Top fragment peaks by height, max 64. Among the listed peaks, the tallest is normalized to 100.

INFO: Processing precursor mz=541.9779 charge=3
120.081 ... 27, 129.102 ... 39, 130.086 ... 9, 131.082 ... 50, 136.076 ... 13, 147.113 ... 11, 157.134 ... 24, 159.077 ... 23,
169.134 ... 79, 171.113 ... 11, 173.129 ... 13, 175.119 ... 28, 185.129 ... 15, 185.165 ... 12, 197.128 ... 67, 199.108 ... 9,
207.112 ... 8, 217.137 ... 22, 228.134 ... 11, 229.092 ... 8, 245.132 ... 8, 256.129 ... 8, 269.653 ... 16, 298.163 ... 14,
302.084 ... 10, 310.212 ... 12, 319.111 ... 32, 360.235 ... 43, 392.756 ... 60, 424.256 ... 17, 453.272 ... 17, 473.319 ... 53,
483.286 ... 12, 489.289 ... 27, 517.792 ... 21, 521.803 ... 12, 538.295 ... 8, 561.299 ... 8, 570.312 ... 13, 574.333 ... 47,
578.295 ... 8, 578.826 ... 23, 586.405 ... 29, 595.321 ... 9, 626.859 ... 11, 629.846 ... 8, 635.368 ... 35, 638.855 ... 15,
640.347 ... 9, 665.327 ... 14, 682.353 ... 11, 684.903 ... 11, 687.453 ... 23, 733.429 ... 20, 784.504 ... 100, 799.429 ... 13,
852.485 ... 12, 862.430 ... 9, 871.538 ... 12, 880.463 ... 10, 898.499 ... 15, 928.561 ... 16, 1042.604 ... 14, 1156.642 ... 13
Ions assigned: y1 (175.119); y3 (360.235); y4 (473.319); y5 (586.405); y6 (687.453); y7 (784.504); y7^2 (392.756); y8 (871.538); y9 (928.561); y10 (1042.604); y10^2 (521.803); y11 (1156.642); y11^2 (578.826); y12^2 (635.368); y13^2 (684.903); y14^2 (733.429); y14^3 (489.289); b2 (159.077); b3 (256.129); y11-NH3^2 (570.312); y12-NH3^2 (626.859); a2 (131.082); a3 (228.134); PV-CO internal (169.134); LG internal (171.113); PV internal (197.128); PT internal (199.108); NN internal (229.092); PVI internal (310.212); PVIN internal (424.256); PVINNG internal (595.321)
ID: SAPVINNGSPTILGKR
Assignment confidence: 0.99
Monoisotopic mass: 1622.9104 Da
Mass error: +0.9 ppm
Explained intensity: 62%
Protein: Metastasis-associated protein MTA1 (Mta1, Q8K4B0)
Species: Mus musculus
Precursor neutral mass: 1622.912 Da

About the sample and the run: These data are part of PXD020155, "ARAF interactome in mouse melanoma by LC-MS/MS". The sample derives from Mus musculus. Sample details: strain: NRAS-mutated mouse melanoma cells; material: cultured melanoma cells; medium: HAM F-12 with 10% fetal bovine serum; extract: anti-ARAF immunoprecipitation, on-bead tryptic digest. Protein digestion was performed with trypsin. The spectra come from Q Exactive HF-X, and fragmentation was by HCD.